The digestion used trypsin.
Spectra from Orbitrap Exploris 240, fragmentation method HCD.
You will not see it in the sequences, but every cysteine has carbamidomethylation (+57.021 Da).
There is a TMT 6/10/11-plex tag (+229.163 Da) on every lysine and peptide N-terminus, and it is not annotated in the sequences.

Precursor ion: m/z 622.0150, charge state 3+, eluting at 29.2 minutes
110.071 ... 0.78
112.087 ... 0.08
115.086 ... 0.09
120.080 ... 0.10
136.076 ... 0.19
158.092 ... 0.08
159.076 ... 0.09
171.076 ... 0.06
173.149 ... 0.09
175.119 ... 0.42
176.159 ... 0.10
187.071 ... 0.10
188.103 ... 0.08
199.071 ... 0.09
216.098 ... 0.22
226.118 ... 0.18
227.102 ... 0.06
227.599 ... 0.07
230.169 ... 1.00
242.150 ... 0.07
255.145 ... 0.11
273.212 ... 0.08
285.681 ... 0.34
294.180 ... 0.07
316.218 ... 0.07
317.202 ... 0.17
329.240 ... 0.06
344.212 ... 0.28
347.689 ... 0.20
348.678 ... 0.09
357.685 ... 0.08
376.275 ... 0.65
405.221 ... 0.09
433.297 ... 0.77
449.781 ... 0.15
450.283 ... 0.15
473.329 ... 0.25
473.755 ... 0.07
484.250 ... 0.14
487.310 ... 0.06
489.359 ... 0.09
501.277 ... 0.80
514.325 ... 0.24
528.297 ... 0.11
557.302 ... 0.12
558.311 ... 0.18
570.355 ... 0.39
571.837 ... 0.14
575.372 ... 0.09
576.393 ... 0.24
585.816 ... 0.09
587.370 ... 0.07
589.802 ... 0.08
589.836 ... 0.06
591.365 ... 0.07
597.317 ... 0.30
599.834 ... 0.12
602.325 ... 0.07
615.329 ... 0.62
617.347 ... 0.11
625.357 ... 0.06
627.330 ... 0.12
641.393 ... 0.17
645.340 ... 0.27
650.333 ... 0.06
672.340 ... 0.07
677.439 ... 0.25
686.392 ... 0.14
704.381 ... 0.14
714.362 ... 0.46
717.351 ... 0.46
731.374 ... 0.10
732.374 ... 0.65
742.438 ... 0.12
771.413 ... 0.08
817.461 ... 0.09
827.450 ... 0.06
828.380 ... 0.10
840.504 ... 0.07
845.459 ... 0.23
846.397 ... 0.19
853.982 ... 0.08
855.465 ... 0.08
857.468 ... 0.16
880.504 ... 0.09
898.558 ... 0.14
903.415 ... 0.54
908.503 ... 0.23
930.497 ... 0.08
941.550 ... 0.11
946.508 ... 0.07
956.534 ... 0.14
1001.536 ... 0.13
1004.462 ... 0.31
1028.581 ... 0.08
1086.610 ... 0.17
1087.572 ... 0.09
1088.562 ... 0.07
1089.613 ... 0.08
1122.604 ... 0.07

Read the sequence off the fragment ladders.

The neutral mass of the precursor (m/z 622.0150, 3+) is 1863.023 Da.

Here is the y series, read from the C-terminus and starting from water plus a proton (19.018):
y1 376.275: +357.257 = K(+229.16)
y2 433.297: +57.022 = G
y3 570.355: +137.058 = H
y4 641.393: +71.038 = A
y5 742.438: +101.045 = T
y6 857.468: +115.030 = D
y7 956.534: +99.066 = V
Beyond the last y ion, up to the whole peptide (MH+): 907.50 = an unresolved gap

b series | from N-terminus | start H+ (1.007):
b1 344.212: +343.205 = N with the terminal +229.16
b3 528.297: +184.085 = a gap that may be P + S (this step gives no order)
b4 615.329: +87.032 = S
b 908.503: +293.174 = a gap that may be H + R (this step gives no order)
b 1122.604: +214.101 = a gap that may be D + V (this step gives no order)

What the steps support is N[gap 184.085]S[gap 293.174]VDTAHGK; they leave the rest open.

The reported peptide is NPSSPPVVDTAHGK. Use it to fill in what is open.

184.085 = PS (calculated 184.085)
293.174 = PPV (calculated 293.174)
Calculated mass 1863.026 Da; observed 1863.023 Da.

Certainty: almost certain, 99%
Assigned peaks:
- 376.275: y1+ +K
- 433.297: y2+ +G
- 570.355: y3+ +H
- 285.681: y3++
- 641.393: y4+ +A
- 742.438: y5+ +T
- 857.468: y6+ +D
- 956.534: y7+ +V
- 625.357: y10++ +PPV
- 344.212: b1+ +N
- 528.297: b3+ +PS
- 615.329: b4+ +S
- 908.503: b7+ +PPV
- 1122.604: b9+ +VD
- 597.317: b4-H2O+
- 316.218: a1+
- 880.504: a7+
- 294.180: int PPV
- 110.071: Imm-H
- 230.169: cleaved tag